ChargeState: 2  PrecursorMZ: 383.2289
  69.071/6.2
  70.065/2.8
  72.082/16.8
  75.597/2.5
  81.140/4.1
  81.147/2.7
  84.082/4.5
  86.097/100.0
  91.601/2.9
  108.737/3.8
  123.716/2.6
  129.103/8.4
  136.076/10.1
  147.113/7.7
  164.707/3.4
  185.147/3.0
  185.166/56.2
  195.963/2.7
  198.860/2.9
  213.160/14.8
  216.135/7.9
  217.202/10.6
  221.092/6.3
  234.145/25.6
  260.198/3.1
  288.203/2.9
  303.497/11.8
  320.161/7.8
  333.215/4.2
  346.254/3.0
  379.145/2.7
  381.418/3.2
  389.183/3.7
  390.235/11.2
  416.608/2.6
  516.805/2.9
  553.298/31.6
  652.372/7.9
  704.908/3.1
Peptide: IVYGVSK
Posterior probability: 99%
Other possibilities: none close
PTMs: none | Molecular formula: C36H60N8O10 | Explained intensity: 78% | Bonds covered: 6 of 6 | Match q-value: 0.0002 | Observed mass: 764.443 Da | Residues the ladder does not order: none
Ions assigned: 147.11: y1; 234.15: y2; 333.22: y3; 390.24: y4; 553.30: y5; 652.37: y6; 213.16: b2; 129.10: y1-H2O; 216.14: y2-H2O; 185.17: a2; 221.09: int YG; 320.16: int VYG; 72.08: imm(V); 84.08: imm(K-NH3); 86.10: imm(L/I); 136.08: imm(Y)

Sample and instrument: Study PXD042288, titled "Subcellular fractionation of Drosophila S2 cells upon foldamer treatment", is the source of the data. The origin of the sample is Drosophila melanogaster. The study examines how synthetic foldamers that mimic double-stranded DNA affect the chromatin-bound proteome, with a focus on interference with the origin recognition complex. Drosophila cells were grown with 10 µM foldamer or without foldamer for 48 h, then separated into subcellular fractions for proteomic comparison. The sample: material: cultured cells; medium: Schneider's Drosophila medium; time: 48 h. Cleaved with trypsin. Instrument = Q Exactive HF; fragmentation = HCD.